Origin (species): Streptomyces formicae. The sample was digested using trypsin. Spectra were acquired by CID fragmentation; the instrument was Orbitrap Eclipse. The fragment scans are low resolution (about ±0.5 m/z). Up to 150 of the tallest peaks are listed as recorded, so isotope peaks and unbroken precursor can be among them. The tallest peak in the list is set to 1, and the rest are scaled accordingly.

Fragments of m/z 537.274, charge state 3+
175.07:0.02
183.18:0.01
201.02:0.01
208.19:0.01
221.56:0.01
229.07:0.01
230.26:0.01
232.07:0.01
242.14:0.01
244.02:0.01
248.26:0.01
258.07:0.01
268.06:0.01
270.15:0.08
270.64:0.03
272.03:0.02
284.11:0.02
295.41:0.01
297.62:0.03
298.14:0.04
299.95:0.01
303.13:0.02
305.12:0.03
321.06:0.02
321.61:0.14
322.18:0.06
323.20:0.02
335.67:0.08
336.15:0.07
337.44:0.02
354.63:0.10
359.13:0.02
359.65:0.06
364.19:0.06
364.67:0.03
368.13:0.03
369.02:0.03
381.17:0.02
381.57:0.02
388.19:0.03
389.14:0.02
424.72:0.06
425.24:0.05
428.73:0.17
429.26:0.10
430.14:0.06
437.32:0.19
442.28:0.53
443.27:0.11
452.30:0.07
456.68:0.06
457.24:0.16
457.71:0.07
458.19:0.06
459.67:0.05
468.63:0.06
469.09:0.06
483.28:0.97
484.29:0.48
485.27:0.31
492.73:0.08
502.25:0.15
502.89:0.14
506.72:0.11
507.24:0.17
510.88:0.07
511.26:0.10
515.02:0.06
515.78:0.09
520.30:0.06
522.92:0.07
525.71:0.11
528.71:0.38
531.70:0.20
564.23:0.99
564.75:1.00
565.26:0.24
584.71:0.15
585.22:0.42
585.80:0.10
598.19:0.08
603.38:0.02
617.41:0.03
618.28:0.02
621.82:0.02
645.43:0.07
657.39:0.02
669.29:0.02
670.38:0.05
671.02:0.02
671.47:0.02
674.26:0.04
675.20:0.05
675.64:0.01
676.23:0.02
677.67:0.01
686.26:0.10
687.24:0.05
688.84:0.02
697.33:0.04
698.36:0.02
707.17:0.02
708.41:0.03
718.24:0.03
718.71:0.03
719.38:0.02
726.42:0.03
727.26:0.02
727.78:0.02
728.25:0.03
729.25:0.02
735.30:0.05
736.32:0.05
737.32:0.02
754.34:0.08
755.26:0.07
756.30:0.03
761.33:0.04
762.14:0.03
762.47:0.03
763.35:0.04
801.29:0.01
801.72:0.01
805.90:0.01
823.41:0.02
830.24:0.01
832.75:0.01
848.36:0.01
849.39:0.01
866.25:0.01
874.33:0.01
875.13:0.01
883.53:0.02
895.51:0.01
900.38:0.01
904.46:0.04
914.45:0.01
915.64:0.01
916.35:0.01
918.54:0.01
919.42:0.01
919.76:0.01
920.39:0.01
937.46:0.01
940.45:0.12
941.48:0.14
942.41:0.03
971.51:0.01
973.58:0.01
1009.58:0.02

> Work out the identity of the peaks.
y1 (175.07), y4 (483.28), y5 (598.19), y6 (697.33), y7 (754.34), y9 (940.45), y11 2+ (585.22), b2 2+ (270.15), b3 (670.38), b3 2+ (335.67), b5 2+ (428.73), b6 2+ (457.24), b7 2+ (507.24), b8 2+ (564.75), a2 (511.26), b1 or y8 2+ (442.28), p-H2O 3+ (531.70)

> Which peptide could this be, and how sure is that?
[+304.2071]-HPMGEGVDPNPR (prob. 0.99)